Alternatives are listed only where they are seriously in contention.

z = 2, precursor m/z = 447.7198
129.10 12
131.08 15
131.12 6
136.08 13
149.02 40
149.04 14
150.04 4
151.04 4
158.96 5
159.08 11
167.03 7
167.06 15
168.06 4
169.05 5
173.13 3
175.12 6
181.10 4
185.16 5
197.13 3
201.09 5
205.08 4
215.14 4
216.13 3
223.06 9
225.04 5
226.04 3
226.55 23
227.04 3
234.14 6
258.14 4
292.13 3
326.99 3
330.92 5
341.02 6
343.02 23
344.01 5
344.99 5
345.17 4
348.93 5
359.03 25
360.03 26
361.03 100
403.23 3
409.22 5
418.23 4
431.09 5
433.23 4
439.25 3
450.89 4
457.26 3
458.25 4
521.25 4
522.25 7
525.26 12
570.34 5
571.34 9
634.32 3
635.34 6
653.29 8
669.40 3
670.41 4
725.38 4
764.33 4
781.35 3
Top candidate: LQEDYAR
Confidence: probable
Modified residues: none | Theoretical neutral mass: 893.4243 Da | Stretches of unproven order: E3-D4, Y5-A6
Peak assignments: Imm-Y (136.08), y1 (175.12), y3 (409.22), y5 (653.29), y6-NH3 (764.33), y6 (781.35)

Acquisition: Sampled organism(s): Fomitopsis pinicola. The proteins were cleaved with trypsin. Spectra from Orbitrap Exploris 480.